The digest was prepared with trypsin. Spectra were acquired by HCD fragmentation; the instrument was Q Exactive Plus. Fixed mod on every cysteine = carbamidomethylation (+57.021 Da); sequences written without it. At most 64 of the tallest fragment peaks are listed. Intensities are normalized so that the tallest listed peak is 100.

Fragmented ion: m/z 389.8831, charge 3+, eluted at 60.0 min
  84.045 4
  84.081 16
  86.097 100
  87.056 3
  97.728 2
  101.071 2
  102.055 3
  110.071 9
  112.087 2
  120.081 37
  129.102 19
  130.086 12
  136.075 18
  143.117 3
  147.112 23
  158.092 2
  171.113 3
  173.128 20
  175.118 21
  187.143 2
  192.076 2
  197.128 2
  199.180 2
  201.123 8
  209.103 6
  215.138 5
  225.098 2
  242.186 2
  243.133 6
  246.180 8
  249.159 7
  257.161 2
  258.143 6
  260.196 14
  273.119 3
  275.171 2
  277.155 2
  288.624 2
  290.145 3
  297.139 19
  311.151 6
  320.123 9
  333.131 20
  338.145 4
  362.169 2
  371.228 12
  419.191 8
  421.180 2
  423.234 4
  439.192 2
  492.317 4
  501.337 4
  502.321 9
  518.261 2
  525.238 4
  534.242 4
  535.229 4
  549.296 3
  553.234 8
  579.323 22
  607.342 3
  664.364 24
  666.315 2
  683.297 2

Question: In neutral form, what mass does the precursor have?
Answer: Neutral mass: 1166.627 Da; formula: (m/z − 1.00728) × 3.

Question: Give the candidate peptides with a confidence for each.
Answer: AHETNILEIK [very strong]

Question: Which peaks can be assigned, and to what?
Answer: {"84.045": "Imm-E-H2O", "84.081": "Imm-K-NH3", "86.097": "Imm-L/I", "87.056": "Imm-N", "102.055": "Imm-E", "110.071": "Imm-H", "129.102": "y1-H2O", "130.086": "y1-NH3", "147.112": "y1", "209.103": "b2", "242.186": "y2-H2O", "260.196": "y2", "338.145": "b3", "371.228": "y3-H2O", "421.180": "b4-H2O", "439.192": "b4", "502.321": "y4", "525.238": "a5", "535.229": "b5-H2O", "553.234": "b5", "666.315": "b6"}

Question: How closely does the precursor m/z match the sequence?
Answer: The error is -1.8 ppm, given a calculated m/z of 389.8838.